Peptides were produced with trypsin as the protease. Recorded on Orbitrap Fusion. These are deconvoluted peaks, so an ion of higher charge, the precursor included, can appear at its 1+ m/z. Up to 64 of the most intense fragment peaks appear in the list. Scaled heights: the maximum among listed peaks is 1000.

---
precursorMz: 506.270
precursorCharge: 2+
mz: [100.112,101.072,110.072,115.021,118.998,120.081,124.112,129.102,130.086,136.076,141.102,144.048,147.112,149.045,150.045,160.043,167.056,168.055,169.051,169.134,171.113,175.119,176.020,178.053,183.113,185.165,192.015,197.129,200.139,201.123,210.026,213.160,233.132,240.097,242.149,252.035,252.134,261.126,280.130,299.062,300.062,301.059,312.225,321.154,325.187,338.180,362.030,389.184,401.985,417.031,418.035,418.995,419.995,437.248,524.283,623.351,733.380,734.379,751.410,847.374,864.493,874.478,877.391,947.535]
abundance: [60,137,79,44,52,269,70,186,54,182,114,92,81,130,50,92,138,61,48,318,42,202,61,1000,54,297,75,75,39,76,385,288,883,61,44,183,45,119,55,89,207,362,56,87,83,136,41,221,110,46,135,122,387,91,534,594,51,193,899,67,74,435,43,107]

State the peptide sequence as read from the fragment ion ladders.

The precursor sits at m/z 506.270 with charge 2+, so the neutral mass is 1010.525 Da.

y ions read from the C-terminal end; the starting point is water plus a proton (19.018):
y1 175.119: +156.101 = R
y2 338.180: +163.061 = Y
y3 437.248: +99.068 = V
y4 524.283: +87.035 = S
y5 623.351: +99.068 = V
y6 751.410: +128.059 = Q
y7 864.493: +113.083 = L/I
MH+ minus the last y ion: 147.04 = M(+15.99)

In the b series, reading runs from the N-terminus and begins at a proton (1.007):
b2 261.126: +260.119 = tentatively L/I + M(+15.99), or P + Y, order unknown
b3 389.184: +128.058 = Q

The matched sequence, M(ox)LQVSVYR, has a theoretical mass of 1010.522 Da. Telling L from I takes more than these masses.

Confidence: 99%
Peaks accounted for: Q immonium at 101.072, Y immonium at 136.076, y1+ at 175.119, b2-CH4SO+ at 197.129, a2+ at 233.132, b2+ at 261.126, y2-NH3+ at 321.154, b3-CH4SO+ at 325.187, y2+ at 338.180, b3+ at 389.184, y3+ at 437.248, y4+ at 524.283, y5+ at 623.351, y6-NH3+ at 734.379, y6+ at 751.410, y7+ at 864.493